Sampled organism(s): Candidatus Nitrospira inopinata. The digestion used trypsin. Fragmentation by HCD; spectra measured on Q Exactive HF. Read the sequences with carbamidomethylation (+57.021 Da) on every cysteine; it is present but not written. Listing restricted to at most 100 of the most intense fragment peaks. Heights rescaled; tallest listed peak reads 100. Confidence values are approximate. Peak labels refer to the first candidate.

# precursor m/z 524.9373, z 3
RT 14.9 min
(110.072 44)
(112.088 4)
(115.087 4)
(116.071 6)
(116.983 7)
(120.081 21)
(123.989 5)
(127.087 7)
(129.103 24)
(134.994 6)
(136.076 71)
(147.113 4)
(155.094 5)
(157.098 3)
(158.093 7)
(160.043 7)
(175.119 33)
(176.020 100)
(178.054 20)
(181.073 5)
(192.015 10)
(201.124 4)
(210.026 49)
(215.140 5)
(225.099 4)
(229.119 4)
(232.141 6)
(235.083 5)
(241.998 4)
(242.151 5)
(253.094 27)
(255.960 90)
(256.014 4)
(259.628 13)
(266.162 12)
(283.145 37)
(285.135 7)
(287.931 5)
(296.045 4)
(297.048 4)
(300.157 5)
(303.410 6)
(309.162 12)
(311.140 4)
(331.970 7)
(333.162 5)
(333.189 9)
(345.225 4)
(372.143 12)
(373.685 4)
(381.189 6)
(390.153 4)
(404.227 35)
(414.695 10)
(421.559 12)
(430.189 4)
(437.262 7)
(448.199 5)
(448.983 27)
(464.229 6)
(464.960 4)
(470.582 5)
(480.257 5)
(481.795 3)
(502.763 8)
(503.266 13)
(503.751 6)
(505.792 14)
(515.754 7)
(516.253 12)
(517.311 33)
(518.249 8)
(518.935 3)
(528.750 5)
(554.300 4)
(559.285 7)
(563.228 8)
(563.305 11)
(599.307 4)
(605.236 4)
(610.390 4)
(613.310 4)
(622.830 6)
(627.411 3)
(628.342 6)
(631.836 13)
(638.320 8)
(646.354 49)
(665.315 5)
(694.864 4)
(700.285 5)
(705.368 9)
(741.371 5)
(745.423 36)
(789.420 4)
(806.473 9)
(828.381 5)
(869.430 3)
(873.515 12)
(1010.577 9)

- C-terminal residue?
  It is arginine (R).

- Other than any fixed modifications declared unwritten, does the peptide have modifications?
  No, nothing to report.

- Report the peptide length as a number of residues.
  A total of 13 residues.

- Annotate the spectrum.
  175.119 is y1 +R | 232.141 is y2 +G | 333.189 is y3 +T | 404.227 is y4 +A | 517.311 is y5 +I | 646.354 is y6 +E | 745.423 is y7 +V | 873.515 is y8 +K | 437.262 is y8²⁺ | 1010.577 is y9 +H | 505.792 is y9²⁺ | 563.305 is y10²⁺ +D | 631.836 is y11²⁺ +H | 421.559 is y11³⁺ | 705.368 is y12²⁺ +F | 470.582 is y12³⁺ | 311.140 is b2 +YF | 448.199 is b3 +H | 563.228 is b4 +D | 700.285 is b5 +H | 828.381 is b6 +K | 414.695 is b6²⁺ | 464.229 is b7²⁺ +V | 528.750 is b8²⁺ +E | 158.093 is y1-NH3 | 628.342 is y6-H2O | 554.300 is y10-H2O²⁺ | 622.830 is y11-H2O²⁺ | 430.189 is b3-H2O | 283.145 is a2 | 518.935 is parent-H2O³⁺ | 201.124 is int(VE-CO) | 225.099 is int(HD-CO) | 229.119 is int(VE) | 253.094 is int(HD) | 266.162 is int(HK) | 285.135 is int(FH) | 381.189 is int(DHK) | 390.153 is int(HDH) | 480.257 is int(DHKV) | 518.249 is int(HDHK) | 110.072 is H immonium | 112.088 is R-NH3 immonium | 120.081 is F immonium | 136.076 is Y immonium

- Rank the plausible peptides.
  YFHDHKVEIATGR
Estimated probability: 0.99